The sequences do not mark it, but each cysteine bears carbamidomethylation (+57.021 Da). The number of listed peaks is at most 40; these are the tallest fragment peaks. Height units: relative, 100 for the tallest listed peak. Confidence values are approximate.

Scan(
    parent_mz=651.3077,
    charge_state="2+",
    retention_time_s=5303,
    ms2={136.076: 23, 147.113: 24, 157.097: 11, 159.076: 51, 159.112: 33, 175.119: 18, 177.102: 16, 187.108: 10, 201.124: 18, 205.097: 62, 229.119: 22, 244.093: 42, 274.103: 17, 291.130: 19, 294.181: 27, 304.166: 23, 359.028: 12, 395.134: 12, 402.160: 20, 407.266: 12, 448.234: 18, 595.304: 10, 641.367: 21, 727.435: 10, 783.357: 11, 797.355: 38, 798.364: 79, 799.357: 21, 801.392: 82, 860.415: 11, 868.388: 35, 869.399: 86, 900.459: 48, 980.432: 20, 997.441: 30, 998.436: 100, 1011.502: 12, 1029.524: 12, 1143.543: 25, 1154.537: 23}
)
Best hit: SADQVCSFLFK
Confidence: very likely, 90%
PTMs: only the fixed ones | Monoisotopic mass: 1300.6122 Da | Precursor mass error: -8.7 ppm | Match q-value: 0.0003 | Protein's organism: Cricetulus griseus | Precursor neutral mass: 1300.601 Da
Explained peaks: 801.392 y6, 159.076 b2, 900.459 y7, 294.181 y2, 1143.543 y9, 147.113 y1, 641.367 y5, 402.160 b4, 274.103 b3, 407.266 y3, 1011.502 y8-NH3, 395.134 int. CSF
Apparently also in the isolation window: FGVEAFSDCLR/2 at m/z 650.80, with 175.119 y1, 205.097 b2, 304.166 b3, 448.234 y3, 797.355 y6, 997.441 y8

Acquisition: The sample material stems from Cricetulus griseus. Sample details: strain: CHO-K1 (monoclonal antibody producing); material: cells; medium: SFM-II; treatment: 37 °C (no shift). The protease here was trypsin. Instrument: Orbitrap Eclipse, HCD.